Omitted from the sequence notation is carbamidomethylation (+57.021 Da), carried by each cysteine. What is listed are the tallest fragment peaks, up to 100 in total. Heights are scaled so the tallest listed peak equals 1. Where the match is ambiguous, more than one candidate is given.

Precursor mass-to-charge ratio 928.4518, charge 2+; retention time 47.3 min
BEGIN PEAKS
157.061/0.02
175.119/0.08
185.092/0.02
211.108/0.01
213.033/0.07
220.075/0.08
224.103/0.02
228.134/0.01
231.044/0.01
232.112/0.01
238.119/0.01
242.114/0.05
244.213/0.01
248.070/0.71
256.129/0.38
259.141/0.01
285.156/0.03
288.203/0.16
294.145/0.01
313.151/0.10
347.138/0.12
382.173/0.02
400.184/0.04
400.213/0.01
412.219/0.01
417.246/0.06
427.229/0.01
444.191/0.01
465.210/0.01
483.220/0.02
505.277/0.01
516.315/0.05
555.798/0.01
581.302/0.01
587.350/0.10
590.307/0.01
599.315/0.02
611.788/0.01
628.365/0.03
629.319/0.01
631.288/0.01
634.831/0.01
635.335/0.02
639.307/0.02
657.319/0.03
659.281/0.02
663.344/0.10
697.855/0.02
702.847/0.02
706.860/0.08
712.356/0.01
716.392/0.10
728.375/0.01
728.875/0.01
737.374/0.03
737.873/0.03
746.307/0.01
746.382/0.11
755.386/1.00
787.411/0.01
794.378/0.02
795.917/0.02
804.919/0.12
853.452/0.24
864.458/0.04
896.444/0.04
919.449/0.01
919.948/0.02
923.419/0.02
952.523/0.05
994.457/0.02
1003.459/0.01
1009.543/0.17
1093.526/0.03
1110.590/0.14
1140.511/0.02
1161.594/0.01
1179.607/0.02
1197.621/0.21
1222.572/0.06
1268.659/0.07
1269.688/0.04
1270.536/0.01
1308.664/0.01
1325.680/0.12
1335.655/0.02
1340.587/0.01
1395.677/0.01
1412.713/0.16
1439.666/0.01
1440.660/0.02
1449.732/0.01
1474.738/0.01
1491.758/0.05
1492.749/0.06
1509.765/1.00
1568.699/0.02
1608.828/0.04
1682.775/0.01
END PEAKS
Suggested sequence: SCVPSGASTGVHEAVELR
Confidence: 0.99
Modified residues: only the fixed ones | Elemental formula: C76H126N24O28S | Error: -0.2 ppm | Observed mass: 1854.889 Da | Residues the ladder does not order: S1-C2
Matched peaks: 175.119: y(1), 185.092: internal-PS, 220.075: a(2), 224.103: internal-PSG-H2O, 242.114: internal-PSG, 248.070: b(2), 288.203: y(2), 313.151: internal-PSGA, 347.138: b(3), 400.184: internal-PSGAS, 417.246: y(3), 444.191: b(4), 505.277: y(9)^2, 516.315: y(4), 555.798: y(10)^2, 587.350: y(5), 590.307: y(11)-H2O^2, 599.315: y(11)^2, 631.288: a(7), 634.831: y(12)^2, 635.335: y(12)^2+i, 659.281: b(7), 663.344: y(13)^2, 697.855: y(14)-H2O^2, 706.860: y(14)^2, 716.392: y(6), 746.307: b(8), 746.382: y(15)-H2O^2, 755.386: y(15)^2, 795.917: y(16)-H2O^2, 804.919: y(16)^2, 853.452: y(7), 919.449: parent-H2O^2, 919.948: parent-H2O^2+i, 952.523: y(8), 1003.459: b(11), 1009.543: y(9), 1110.590: y(10), 1140.511: b(12), 1179.607: y(11)-H2O, 1197.621: y(11), 1268.659: y(12), 1308.664: y(13)-NH3, 1325.680: y(13), 1340.587: b(14), 1395.677: y(14)-NH3, 1412.713: y(14), 1439.666: b(15), 1440.660: b(15)+i, 1491.758: y(15)-H2O, 1492.749: y(15)-NH3, 1509.765: y(15), 1568.699: b(16), 1608.828: y(16)

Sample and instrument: Taxonomy: Entamoeba histolytica HM-1:IMSS. Experimental condition: strain: HM-1:IMSS; material: trophozoites; genotype: HA-EhRacM overexpression; treatment: DSP crosslinking; medium: BIS medium; extract: anti-HA co-immunoprecipitation eluate. The digest was prepared with trypsin. What were the spectra measured on? Orbitrap Fusion Lumos.